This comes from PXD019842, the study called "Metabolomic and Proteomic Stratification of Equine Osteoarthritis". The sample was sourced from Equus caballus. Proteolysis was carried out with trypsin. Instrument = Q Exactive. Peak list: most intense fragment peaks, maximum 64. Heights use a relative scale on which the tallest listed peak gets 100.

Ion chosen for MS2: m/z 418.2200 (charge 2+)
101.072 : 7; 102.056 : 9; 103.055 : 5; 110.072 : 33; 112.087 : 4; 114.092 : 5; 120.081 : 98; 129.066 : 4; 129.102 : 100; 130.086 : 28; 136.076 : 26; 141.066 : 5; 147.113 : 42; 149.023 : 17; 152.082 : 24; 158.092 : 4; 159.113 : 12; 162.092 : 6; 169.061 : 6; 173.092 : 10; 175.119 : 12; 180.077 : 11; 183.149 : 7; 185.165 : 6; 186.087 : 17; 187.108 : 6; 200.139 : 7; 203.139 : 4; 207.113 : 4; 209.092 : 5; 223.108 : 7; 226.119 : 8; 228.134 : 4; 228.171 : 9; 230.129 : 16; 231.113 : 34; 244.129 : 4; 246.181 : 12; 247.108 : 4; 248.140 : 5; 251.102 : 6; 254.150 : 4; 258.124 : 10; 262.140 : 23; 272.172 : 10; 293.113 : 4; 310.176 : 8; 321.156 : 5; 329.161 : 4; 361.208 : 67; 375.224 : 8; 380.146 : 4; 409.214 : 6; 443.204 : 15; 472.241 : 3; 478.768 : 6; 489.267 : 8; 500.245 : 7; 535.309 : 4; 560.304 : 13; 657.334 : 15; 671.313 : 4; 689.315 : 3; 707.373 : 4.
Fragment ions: 147.113: y1, 262.140: y2, 375.224: y3, 489.267: y4, 560.304: y5, 707.373: y6, 129.102: y1-H2O, 130.086: y1-NH3, 244.129: y2-H2O, 472.241: y4-NH3, 258.124: b2-H2O, 329.161: b3-H2O, 443.204: b4-H2O, 671.313: b6-H2O, 101.072: a1, 248.140: a2, 409.214: precursor-H2O²⁺, 120.081: imm(F)
ID: QFANLDK
Match confidence: high, 99%
Modified residues: none
Molecular formula: C37H58N10O12
Calculated mass: 834.4236 Da
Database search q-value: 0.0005
Precursor neutral mass: 834.425 Da
Order not shown by the fragments: none